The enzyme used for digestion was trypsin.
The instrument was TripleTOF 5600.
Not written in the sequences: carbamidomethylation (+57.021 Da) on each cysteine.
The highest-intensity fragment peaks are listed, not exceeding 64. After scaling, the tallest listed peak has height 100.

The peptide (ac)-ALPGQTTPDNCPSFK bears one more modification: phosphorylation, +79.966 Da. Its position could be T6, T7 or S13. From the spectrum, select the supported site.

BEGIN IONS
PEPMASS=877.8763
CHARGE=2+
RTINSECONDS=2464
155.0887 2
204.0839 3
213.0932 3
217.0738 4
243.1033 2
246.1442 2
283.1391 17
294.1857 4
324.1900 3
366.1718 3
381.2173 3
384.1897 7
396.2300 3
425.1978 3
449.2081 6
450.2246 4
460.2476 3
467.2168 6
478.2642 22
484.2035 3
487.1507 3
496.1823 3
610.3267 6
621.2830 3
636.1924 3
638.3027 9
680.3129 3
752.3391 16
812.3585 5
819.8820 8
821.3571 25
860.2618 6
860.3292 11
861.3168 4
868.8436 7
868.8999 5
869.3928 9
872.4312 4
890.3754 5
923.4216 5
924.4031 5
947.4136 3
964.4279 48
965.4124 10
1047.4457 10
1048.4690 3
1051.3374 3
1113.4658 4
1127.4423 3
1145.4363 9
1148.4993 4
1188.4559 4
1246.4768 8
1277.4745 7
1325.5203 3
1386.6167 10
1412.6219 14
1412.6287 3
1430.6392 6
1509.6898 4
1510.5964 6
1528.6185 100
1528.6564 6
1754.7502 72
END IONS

The residue carrying it is T7: (ac)-ALPGQTT(ph)PDNCPSFK. Ion(s) b6 at 610.3267 and y9 at 1145.4363: match for T7, no match for T6. The signal assigned to y4 at 478.2642, y6 at 752.3391 and y8 at 964.4279 is compatible with T7 and not with S13.

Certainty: 0.99
Peaks accounted for: 294.1857 y2 | 478.2642 y4 | 638.3027 y5 | 752.3391 y6 | 964.4279 y8 | 1145.4363 y9 | 1246.4768 y10 | 1528.6185 y13 | 821.3571 y14²⁺ | 324.1900 b3 | 381.2173 b4 | 610.3267 b6 | 1277.4745 b11 | 460.2476 y4-H2O | 1047.4457 y9-H3PO4 | 1127.4423 y9-H2O | 1148.4993 y10-H3PO4 | 1430.6392 y13-H3PO4 | 1510.5964 y13-H2O | 812.3585 y14-H2O²⁺ | 1754.7502 precursor | 283.1391 int(PGQ) | 384.1897 int(PGQT)